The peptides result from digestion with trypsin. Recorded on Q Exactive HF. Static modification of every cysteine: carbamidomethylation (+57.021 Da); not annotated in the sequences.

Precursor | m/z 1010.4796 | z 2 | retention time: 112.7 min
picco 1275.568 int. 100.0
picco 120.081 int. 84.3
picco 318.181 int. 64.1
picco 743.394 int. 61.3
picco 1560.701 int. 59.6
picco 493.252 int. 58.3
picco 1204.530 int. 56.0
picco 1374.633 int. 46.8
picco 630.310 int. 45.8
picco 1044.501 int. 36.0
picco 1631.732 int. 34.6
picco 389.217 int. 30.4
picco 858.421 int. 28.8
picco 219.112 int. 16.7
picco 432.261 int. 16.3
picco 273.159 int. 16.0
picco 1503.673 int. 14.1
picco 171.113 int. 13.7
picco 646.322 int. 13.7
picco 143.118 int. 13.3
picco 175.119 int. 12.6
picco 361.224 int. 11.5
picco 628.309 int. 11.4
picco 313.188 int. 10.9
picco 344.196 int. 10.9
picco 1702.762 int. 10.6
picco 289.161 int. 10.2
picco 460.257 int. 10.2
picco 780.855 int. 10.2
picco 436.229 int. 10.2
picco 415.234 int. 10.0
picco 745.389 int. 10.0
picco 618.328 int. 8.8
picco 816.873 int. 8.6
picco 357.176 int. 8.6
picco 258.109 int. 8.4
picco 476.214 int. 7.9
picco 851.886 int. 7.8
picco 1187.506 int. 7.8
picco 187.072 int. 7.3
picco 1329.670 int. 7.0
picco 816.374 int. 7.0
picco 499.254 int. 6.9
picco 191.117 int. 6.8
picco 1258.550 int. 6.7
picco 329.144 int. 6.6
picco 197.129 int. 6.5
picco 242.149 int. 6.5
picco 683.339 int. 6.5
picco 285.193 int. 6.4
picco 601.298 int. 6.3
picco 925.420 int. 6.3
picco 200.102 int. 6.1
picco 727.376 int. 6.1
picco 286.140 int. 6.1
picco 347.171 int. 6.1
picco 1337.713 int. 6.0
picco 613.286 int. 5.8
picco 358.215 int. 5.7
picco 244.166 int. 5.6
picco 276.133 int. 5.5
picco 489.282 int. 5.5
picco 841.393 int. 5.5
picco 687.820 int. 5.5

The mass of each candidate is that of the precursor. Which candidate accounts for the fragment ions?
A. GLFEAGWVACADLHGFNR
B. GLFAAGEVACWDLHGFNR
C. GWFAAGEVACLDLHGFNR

Option B.

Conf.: 99%
Peak assignments: [(120.08, "Imm-F"), (143.12, "a_2"), (171.11, "b_2"), (175.12, "y_1"), (187.07, "int GE"), (191.12, "int FA-CO"), (200.10, "int AAG"), (219.11, "int FA"), (258.11, "int AGE"), (286.14, "int GEV"), (289.16, "y_2"), (318.18, "b_3"), (329.14, "int AAGE"), (347.17, "int FAAG"), (357.18, "int AGEV"), (361.22, "a_4"), (389.22, "b_4"), (432.26, "a_5"), (436.23, "y_3"), (460.26, "b_5"), (493.25, "y_4"), (613.29, "y_5-NH3"), (618.33, "a_7"), (628.31, "b_7-H2O"), (630.31, "y_5"), (646.32, "b_7"), (687.82, "y_11 2+"), (727.38, "b_8-H2O"), (743.39, "y_6"), (745.39, "b_8"), (780.86, "y_13 2+"), (816.37, "y_14 2+"), (816.87, "y_14 2+ M+1"), (841.39, "y_7-NH3"), (851.89, "y_15 2+"), (858.42, "y_7"), (925.42, "y_16 2+"), (1044.50, "y_8"), (1187.51, "y_9-NH3"), (1204.53, "y_9"), (1258.55, "y_10-NH3"), (1275.57, "y_10"), (1374.63, "y_11"), (1503.67, "y_12"), (1560.70, "y_13"), (1631.73, "y_14"), (1702.76, "y_15")]